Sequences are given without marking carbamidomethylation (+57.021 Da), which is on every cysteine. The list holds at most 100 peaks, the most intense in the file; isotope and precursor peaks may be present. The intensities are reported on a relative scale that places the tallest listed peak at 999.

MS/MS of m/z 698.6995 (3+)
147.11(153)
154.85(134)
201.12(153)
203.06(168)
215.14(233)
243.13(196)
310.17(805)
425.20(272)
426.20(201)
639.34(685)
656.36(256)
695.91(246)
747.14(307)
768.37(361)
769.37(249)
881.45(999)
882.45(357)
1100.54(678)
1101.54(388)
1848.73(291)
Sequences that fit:
- KVEGLEISDEILETLDYK	high, 90%
Modifications: none; Formula: C93H152N20O34; Precursor error: -0.6 ppm; Matched intensity: 83%; Bond coverage: 8 of 17; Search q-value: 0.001
Ions assigned:
| m/z | ion |
|---|---|
| 147.11 | y_1 |
| 310.17 | y_2 |
| 425.20 | y_3 |
| 639.34 | y_5 |
| 768.37 | y_6 |
| 881.45 | y_7 |
| 656.36 | b_6 |
| 1100.54 | b_10 |
| 201.12 | internal IS |
| 203.06 | internal SD |
| 215.14 | internal TL |
| 243.13 | internal LE |
| 769.37 | y_6+i |
| 882.45 | y_7+i |
| 1101.54 | b_10+i |

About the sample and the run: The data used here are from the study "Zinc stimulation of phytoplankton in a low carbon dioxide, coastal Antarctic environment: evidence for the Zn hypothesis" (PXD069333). Conditions of this sample: organism: marine phytoplankton community (marine metagenome); material: seawater particulate biomass on GFF filter; setting: coastal Antarctic surface ocean, shipboard incubation; treatment: iron + zinc. Protease for the digest: trypsin. Data acquired on Orbitrap Fusion.